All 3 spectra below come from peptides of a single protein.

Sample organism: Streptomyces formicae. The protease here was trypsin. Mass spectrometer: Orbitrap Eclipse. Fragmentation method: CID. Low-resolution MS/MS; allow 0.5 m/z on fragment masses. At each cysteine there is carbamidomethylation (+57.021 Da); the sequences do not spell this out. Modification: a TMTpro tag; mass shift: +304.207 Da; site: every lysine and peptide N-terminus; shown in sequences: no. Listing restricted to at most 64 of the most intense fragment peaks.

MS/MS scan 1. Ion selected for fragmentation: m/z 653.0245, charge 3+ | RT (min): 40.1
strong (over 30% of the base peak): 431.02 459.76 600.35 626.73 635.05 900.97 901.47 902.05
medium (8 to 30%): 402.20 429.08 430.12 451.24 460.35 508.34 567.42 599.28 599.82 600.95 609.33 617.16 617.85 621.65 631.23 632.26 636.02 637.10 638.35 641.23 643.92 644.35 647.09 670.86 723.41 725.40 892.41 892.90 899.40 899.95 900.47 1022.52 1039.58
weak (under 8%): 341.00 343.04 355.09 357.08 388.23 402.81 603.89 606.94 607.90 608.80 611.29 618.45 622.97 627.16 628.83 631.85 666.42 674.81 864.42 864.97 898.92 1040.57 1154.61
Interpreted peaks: b4²⁺ at 402.20 | y1 at 451.24 | b5²⁺ at 459.76 | y2 at 508.34 | b7²⁺ at 567.42 | y3 at 609.33 | b8²⁺ at 617.85 | y10²⁺ at 635.05 | y4 at 666.42 | b10²⁺ at 674.81 | y5 at 723.41 | b11²⁺ at 725.40 | b5-H2O at 900.47 | b5-NH3 at 901.47 | y8 at 1039.58 | y8 iso1 at 1040.57 | y9 at 1154.61
Best hit: RLNDDQSTGGTGK
Estimated confidence: very high

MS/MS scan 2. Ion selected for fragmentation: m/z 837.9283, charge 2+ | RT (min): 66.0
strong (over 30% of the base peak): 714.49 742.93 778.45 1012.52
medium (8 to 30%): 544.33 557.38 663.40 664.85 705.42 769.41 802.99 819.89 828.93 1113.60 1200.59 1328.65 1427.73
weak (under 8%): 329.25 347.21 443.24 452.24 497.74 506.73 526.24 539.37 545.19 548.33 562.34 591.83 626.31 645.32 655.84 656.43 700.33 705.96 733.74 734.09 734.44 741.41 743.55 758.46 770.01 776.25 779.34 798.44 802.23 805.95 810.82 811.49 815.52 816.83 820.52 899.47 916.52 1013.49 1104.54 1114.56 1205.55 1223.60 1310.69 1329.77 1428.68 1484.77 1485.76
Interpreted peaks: y4-H2O at 329.25 | y4 at 347.21 | b1 at 452.24 | b2 at 539.37 | y6-H2O at 544.33 | y6 at 562.34 | b3 at 626.31 | y7-H2O at 645.32 | y7 at 663.40 | b4 at 741.41 | y8-H2O at 758.46 | b5 at 798.44 | p-H2O²⁺ at 828.93 | b6 at 899.47 | y10-H2O at 916.52 | b7 at 1012.52 | b7 iso1 at 1013.49 | b8 at 1113.60 | b8 iso1 at 1114.56 | b9 at 1200.59 | y13-H2O at 1205.55 | y13 at 1223.60 | b10-H2O at 1310.69 | b10 at 1328.65 | b10 iso1 at 1329.77 | b11 at 1427.73 | b11 iso1 at 1428.68 | b12 at 1484.77 | b12 iso1 at 1485.76
Best hit: FSSDGTITSQVGAT
Estimated confidence: very high

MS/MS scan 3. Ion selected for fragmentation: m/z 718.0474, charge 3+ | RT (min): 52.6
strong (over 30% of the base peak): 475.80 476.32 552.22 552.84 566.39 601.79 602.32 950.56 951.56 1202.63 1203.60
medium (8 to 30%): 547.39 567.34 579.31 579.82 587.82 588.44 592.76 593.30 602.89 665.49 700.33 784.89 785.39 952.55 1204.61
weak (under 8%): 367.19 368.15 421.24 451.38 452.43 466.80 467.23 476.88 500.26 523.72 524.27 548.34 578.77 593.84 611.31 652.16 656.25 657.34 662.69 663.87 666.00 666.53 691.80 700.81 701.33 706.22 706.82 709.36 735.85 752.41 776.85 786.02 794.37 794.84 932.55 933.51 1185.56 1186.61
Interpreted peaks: y1 at 451.38 | y1 iso1 at 452.43 | y6²⁺ at 475.80 | b2 at 547.39 | b8²⁺ at 552.22 | y2 at 566.39 | y2 iso1 at 567.34 | b9-H2O²⁺ at 592.76 | b9²⁺ at 601.79 | y3 at 665.49 | y4 at 752.41 | b13-H2O²⁺ at 784.89 | y6 at 950.56 | y6 iso1 at 951.56 | b9-NH3 at 1185.56 | b9-NH3 iso1 at 1186.61 | b9 at 1202.63 | b9 iso1 at 1203.60
Best hit: QNPGCANGVPTSVDK
Estimated confidence: very high

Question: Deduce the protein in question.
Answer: Amine oxidase (KY5_6313, A0A291QHY4).

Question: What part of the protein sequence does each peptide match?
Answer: RLNDDQSTGGTGK (167-179), FSSDGTITSQVGAT (207-220), QNPGCANGVPTSVDK (359-373).

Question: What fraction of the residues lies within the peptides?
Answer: 10% coverage, from 42 of 439 residues.